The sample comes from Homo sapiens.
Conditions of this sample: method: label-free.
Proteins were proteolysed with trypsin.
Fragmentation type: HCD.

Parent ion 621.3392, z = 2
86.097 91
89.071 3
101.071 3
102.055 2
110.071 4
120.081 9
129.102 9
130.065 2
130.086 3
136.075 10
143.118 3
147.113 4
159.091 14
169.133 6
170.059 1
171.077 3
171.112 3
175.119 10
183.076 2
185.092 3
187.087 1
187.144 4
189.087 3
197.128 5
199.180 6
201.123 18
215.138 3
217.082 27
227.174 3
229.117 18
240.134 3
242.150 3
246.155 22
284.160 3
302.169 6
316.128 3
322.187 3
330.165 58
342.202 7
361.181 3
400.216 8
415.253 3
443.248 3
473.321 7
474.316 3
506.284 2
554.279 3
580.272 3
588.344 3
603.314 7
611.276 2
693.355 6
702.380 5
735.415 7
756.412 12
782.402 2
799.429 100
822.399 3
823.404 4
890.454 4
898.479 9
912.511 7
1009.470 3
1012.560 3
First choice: TN[Deamidated]IIPVIEDAR (prob. 65%); alternatively TN[Deamidated]IIPVLEDAR (prob. 30%)
Observed mass: 1240.664 Da
Peaks accounted for, assuming the first:
ion	m/z
y1+ +R	175.119
y2+ +A	246.155
y3+ +D	361.181
y5+ +IE	603.314
y6+ +V	702.380
y7+ +P	799.429
y7++	400.216
y8+ +I	912.511
b2+ +TN[Deamidated]	217.082
b3+ +I	330.165
b4+ +I	443.248
y7-NH3+	782.402
a2+	189.087
a3+	302.169
a4+	415.253
internal PV-CO	169.133
internal PV	197.128
internal II-CO	199.180
internal N[Deamidated]I-CO	201.123
internal II	227.174
internal N[Deamidated]I	229.117
internal N[Deamidated]II	342.202
internal PVIED	554.279
Imm-L/I	86.097
Imm-E	102.055